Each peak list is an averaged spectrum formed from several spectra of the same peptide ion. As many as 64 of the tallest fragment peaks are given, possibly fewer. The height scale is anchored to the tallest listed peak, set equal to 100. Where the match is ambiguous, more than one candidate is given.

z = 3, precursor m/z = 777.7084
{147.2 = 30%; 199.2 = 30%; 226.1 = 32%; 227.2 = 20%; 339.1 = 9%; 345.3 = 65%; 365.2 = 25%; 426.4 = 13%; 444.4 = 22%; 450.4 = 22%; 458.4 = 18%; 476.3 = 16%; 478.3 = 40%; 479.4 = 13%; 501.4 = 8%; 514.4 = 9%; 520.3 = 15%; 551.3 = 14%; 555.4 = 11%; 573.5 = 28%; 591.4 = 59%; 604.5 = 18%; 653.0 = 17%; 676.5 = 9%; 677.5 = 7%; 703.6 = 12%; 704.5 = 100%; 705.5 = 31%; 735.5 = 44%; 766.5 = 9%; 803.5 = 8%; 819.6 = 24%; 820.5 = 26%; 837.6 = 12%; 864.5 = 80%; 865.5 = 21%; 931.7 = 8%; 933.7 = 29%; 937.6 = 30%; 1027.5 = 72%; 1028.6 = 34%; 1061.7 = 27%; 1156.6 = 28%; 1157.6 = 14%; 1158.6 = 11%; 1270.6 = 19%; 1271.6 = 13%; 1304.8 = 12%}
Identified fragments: 147.2 -> y1+, 199.2 -> a2+, 345.3 -> y3+, 426.4 -> y4-H2O+, 444.4 -> y4+, 450.4 -> a4+, 478.3 -> b4+, 479.4 -> b4+ 13C, 514.4 -> y8++, 555.4 -> y5-H2O+, 573.5 -> y5+, 591.4 -> b5+, 653.0 -> b11++, 676.5 -> a6+, 704.5 -> b6+ or y6+, 819.6 -> b7+, 864.5 -> y7+, 865.5 -> y7+ 13C, 933.7 -> b8+, 1027.5 -> y8+, 1028.6 -> y8+ 13C, 1061.7 -> b9+, 1156.6 -> y9+, 1157.6 -> y9+ 13C, 1270.6 -> y10+, 1271.6 -> y10+ 13C, 1304.8 -> b11+
Rank 1: ILNHLIN(+0.98)NQNEYC(+57.02)MEVTPK
Conf.: more likely than not, 80%
Could also be: ILNHLINN(+0.98)QNEYC(+57.02)MEVTPK - less likely, 10%
Positional isomers that this scan does not fully resolve.

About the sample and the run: The sample analysed here came from Zea mays. Spectra were acquired by HCD fragmentation. MS2 resolution: low (0.5 m/z tolerance).